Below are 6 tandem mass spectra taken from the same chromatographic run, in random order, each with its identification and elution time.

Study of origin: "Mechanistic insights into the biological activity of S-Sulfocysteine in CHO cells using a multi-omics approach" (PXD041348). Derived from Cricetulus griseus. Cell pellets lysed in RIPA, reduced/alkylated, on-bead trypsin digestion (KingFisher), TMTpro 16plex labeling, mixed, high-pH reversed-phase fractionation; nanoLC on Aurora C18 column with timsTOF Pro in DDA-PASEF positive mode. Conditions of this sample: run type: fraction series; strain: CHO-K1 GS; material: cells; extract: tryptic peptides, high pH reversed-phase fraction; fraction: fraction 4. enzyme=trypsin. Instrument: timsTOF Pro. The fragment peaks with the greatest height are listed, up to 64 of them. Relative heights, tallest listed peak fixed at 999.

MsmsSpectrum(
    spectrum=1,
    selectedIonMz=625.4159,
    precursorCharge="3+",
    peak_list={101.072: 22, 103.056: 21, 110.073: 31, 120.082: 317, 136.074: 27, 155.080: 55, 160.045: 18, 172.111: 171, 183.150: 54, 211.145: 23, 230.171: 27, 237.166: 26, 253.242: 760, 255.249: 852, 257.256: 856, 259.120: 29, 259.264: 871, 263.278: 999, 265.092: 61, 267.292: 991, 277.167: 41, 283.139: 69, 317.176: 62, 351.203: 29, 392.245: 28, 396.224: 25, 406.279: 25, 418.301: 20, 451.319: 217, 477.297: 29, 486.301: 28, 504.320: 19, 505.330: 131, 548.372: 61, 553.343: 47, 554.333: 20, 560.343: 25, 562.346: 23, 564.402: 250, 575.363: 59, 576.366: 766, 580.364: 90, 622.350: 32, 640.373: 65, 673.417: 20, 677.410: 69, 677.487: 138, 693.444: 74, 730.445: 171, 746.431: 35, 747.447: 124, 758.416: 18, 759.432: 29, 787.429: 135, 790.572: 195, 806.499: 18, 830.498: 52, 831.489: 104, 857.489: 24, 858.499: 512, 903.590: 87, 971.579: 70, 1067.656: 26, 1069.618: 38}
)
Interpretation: [+304.2071]-SLAPGQLILILK[+304.2071]
Confidence: 99%
Peak labels: 101.072 is Q immonium; 283.139 is internal-PGQ; 392.245 is b1+; 396.224 is internal-PGQL; 451.319 is y1+; 505.330 is b2+; 548.372 is a3+; 564.402 is y2+; 576.366 is b3+; 673.417 is b4+; 677.487 is y3+; 730.445 is b5+; 790.572 is y4+; 830.498 is a6+; 858.499 is b6+; 971.579 is b7+
Recorded at 165.4 min

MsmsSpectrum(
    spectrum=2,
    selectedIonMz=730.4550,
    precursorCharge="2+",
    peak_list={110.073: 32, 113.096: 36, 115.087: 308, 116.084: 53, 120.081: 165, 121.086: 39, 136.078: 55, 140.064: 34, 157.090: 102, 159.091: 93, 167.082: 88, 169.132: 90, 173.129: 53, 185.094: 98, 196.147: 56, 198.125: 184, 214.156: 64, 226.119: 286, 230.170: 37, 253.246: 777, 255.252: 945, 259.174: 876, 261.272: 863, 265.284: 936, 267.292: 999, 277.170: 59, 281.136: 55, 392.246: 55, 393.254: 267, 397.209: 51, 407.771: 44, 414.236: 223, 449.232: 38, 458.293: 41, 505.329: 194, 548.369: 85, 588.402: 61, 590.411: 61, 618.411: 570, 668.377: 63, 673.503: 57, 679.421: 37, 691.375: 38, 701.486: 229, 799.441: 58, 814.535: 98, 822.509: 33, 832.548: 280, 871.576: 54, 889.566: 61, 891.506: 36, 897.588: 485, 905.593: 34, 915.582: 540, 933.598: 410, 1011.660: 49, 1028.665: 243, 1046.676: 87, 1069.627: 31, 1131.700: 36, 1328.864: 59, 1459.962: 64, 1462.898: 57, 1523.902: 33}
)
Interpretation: [+304.2071]-SLLLTTIPQIG
Confidence: 99%
Peak labels: 392.246 is b1+; 397.209 is y4-NH3+; 414.236 is y4+; 505.329 is b2+; 590.411 is a3+; 618.411 is b3+; 814.535 is b5-H2O+; 832.548 is b5+; 905.593 is a6+; 915.582 is b6-H2O+; 933.598 is b6+; 1028.665 is b7-H2O+; 1046.676 is b7+
Recorded at 166.6 min

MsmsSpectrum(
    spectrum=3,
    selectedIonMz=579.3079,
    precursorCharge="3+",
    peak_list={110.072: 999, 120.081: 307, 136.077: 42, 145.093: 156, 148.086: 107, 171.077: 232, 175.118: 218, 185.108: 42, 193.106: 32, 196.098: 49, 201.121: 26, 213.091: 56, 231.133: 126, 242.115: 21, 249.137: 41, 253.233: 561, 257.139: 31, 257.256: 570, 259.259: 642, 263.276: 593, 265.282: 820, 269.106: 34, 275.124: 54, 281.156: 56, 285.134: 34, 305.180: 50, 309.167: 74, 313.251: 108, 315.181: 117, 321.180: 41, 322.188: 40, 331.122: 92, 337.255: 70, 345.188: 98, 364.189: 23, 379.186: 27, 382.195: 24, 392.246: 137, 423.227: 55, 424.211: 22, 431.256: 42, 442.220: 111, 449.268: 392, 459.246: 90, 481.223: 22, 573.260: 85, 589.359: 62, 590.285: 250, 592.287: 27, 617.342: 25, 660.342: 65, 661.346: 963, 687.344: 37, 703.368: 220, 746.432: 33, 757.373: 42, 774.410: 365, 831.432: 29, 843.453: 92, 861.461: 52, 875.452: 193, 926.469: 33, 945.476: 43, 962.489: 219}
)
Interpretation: [+304.2071]-SGPDLSTALMHFR
Confidence: 99%
Peak labels: 110.072 is H immonium; 120.081 is F immonium; 175.118 is y1+; 201.121 is internal-LS; 257.139 is internal-HF-CO; 269.106 is internal-MH; 285.134 is internal-HF; 322.188 is y2+; 392.246 is b1+; 431.256 is b2-H2O+; 442.220 is y3-NH3+; 449.268 is b2+; 459.246 is y3+; 573.260 is y4-NH3+; 590.285 is y4+; 661.346 is b4+; 703.368 is y5+; 757.373 is y6-NH3+; 774.410 is y6+; 843.453 is b6-H2O+; 861.461 is b6+; 875.452 is y7+; 962.489 is y8+
Recorded at 114.2 min

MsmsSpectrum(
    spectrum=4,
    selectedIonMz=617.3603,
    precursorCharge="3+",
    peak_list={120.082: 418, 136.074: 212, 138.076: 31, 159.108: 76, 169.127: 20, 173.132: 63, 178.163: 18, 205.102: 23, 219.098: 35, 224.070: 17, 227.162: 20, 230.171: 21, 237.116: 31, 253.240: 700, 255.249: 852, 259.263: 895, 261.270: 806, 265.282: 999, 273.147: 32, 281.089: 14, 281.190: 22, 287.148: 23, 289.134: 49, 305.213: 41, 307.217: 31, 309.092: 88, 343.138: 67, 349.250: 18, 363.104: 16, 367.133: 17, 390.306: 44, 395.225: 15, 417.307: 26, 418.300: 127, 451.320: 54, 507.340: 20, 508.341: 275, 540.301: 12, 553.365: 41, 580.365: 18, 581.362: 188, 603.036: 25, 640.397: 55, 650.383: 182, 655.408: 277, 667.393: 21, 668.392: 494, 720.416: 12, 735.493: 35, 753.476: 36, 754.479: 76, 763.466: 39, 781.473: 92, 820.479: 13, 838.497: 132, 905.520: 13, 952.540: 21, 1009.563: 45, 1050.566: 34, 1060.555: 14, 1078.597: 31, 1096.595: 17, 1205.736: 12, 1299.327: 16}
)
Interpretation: [+304.2071]-LYSIGNGSVFGK[+304.2071]
Confidence: 99%
Peak labels: 120.082 is F immonium; 136.074 is Y immonium; 305.213 is whole tag; 390.306 is a1+; 418.300 is b1+; 451.320 is y1+; 508.341 is y2+; 553.365 is a2+; 581.362 is b2+; 640.397 is a3+; 650.383 is b3-H2O+; 655.408 is y3+; 668.392 is b3+; 754.479 is y4+; 763.466 is b4-H2O+; 781.473 is b4+; 820.479 is b5-H2O+; 838.497 is b5+; 952.540 is b6+; 1009.563 is b7+; 1096.595 is b8+
Recorded at 126.3 min

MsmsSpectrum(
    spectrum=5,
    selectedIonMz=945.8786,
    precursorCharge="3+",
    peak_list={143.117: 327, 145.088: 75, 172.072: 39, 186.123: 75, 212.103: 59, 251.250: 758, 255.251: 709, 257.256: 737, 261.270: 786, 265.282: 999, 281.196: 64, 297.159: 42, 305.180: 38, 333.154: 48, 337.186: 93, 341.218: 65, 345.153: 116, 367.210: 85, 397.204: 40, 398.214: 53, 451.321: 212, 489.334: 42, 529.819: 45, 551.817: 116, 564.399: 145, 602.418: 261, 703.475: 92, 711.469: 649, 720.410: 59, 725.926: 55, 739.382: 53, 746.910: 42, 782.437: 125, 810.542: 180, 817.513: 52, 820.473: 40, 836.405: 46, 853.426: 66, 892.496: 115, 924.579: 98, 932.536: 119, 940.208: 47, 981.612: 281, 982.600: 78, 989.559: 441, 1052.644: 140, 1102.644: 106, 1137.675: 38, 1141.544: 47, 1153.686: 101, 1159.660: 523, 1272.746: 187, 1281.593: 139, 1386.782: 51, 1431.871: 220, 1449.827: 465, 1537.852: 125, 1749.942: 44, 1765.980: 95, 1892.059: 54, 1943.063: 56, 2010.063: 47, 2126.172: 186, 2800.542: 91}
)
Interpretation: [+304.2071]-AIITNDGIGINPAQTAGNVFLK[+304.2071]
Confidence: 99%
Peak labels: 341.218 is internal-GIGI; 451.321 is y1+; 489.334 is b2+; 564.399 is y2+; 602.418 is b3+; 703.475 is b4+; 711.469 is y3+; 782.437 is y12++; 810.542 is y4+; 817.513 is b5+; 924.579 is y5+; 932.536 is b6+; 940.208 is prec-NH3+++; 981.612 is y6+; 989.559 is b7+; 1052.644 is y7+; 1102.644 is b8+; 1153.686 is y8+; 1159.660 is b9+; 1272.746 is b10+; 1386.782 is b11+; 1449.827 is y11+; 1537.852 is b13-NH3+; 1765.980 is b15-H2O+
Recorded at 153.1 min

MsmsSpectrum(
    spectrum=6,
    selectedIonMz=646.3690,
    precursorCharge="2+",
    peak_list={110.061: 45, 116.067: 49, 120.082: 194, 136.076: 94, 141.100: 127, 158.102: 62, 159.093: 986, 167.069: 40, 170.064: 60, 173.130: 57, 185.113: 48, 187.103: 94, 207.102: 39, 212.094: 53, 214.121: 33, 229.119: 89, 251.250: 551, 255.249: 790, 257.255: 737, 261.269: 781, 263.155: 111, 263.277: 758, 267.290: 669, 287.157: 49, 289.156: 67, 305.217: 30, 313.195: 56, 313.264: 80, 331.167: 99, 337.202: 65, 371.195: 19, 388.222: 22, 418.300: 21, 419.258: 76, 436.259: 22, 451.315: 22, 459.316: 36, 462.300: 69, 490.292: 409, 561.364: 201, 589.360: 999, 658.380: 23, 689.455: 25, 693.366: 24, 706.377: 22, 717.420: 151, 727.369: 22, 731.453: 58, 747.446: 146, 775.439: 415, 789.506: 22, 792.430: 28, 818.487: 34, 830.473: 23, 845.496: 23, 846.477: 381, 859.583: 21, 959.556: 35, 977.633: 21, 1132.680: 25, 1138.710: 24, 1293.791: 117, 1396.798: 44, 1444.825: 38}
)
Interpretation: [+304.2071]-NAVWALSNL
Confidence: 95%
Peak labels: 159.093 is W immonium; 229.119 is y2-NH3+; 419.258 is b1+; 462.300 is a2+; 490.292 is b2+; 561.364 is a3+; 589.360 is b3+; 747.446 is a4+; 775.439 is b4+; 846.477 is b5+; 959.556 is b6+
Recorded at 151.6 min